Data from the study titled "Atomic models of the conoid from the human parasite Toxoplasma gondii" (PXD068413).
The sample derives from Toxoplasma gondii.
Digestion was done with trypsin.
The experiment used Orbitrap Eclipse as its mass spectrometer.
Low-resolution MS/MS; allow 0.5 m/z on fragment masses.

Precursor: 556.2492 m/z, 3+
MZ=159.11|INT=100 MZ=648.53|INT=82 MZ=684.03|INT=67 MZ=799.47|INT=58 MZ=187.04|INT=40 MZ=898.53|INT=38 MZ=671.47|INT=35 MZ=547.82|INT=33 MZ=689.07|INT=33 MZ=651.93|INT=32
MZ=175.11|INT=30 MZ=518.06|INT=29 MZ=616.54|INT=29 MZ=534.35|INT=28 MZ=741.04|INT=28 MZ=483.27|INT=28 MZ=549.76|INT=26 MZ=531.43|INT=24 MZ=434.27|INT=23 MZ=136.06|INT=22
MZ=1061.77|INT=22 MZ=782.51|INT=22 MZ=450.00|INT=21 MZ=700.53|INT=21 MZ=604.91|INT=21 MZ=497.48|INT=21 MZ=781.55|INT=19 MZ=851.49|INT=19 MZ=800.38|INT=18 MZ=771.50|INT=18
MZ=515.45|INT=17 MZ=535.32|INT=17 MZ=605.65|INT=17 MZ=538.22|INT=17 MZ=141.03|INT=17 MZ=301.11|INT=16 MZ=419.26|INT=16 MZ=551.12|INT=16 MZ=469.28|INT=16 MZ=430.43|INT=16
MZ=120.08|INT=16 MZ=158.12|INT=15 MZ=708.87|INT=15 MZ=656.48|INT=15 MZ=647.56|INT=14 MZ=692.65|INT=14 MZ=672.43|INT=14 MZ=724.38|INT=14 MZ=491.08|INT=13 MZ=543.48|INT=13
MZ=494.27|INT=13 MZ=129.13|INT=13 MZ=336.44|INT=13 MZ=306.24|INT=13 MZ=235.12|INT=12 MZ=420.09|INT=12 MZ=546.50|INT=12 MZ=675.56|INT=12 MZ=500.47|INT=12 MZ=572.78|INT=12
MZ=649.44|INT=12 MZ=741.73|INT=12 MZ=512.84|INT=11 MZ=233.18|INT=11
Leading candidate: DANASM(+15.99)YVQHDIMR
P(correct): 99%
PTMs: oxidation on M6
Elemental formula: C68H107N21O24S2
Monoisotopic mass: 1665.7239 Da
Precursor mass error: +1.1 ppm
Intensity explained: 49%
Bonds covered: 12 of 13
Protein match: Uncharacterized protein (TGME49_266630, A0A125YLZ6)
Position in protein: 143-156
Species: Toxoplasma gondii
Precursor neutral mass: 1665.726 Da
Ions assigned:
MZ=159.11|INT=100[a2+] MZ=648.53|INT=82[y10++] MZ=684.03|INT=67[y11++] MZ=799.47|INT=58[y6+] MZ=187.04|INT=40[b2+] MZ=898.53|INT=38[y7+] MZ=671.47|INT=35[y5+] MZ=547.82|INT=33[n/a] MZ=689.07|INT=33[n/a] MZ=651.93|INT=32[n/a]
MZ=175.11|INT=30[y1+] MZ=518.06|INT=29[n/a] MZ=616.54|INT=29[n/a] MZ=534.35|INT=28[y4+] MZ=741.04|INT=28[y12++] MZ=483.27|INT=28[n/a] MZ=549.76|INT=26[n/a] MZ=531.43|INT=24[y8++] MZ=434.27|INT=23[n/a] MZ=136.06|INT=22[imm(Y)]
MZ=1061.77|INT=22[y8+] MZ=782.51|INT=22[n/a] MZ=450.00|INT=21[y7++] MZ=700.53|INT=21[n/a] MZ=604.91|INT=21[y9++] MZ=497.48|INT=21[n/a] MZ=781.55|INT=19[n/a] MZ=851.49|INT=19[n/a] MZ=800.38|INT=18[y6+ isotope] MZ=771.50|INT=18[n/a]
MZ=515.45|INT=17[n/a] MZ=535.32|INT=17[n/a] MZ=605.65|INT=17[n/a] MZ=538.22|INT=17[n/a] MZ=141.03|INT=17[n/a] MZ=301.11|INT=16[b3+] MZ=419.26|INT=16[y3+] MZ=551.12|INT=16[n/a] MZ=469.28|INT=16[n/a] MZ=430.43|INT=16[n/a]
MZ=120.08|INT=16[n/a] MZ=158.12|INT=15[y1-NH3+] MZ=708.87|INT=15[n/a] MZ=656.48|INT=15[n/a] MZ=647.56|INT=14[n/a] MZ=692.65|INT=14[n/a] MZ=672.43|INT=14[y5+ isotope] MZ=724.38|INT=14[n/a] MZ=491.08|INT=13[n/a] MZ=543.48|INT=13[n/a]
MZ=494.27|INT=13[n/a] MZ=129.13|INT=13[n/a] MZ=336.44|INT=13[y5++] MZ=306.24|INT=13[y2+] MZ=235.12|INT=12[n/a] MZ=420.09|INT=12[n/a] MZ=546.50|INT=12[n/a] MZ=675.56|INT=12[n/a] MZ=500.47|INT=12[n/a] MZ=572.78|INT=12[n/a]
MZ=649.44|INT=12[n/a] MZ=741.73|INT=12[n/a] MZ=512.84|INT=11[n/a] MZ=233.18|INT=11[n/a]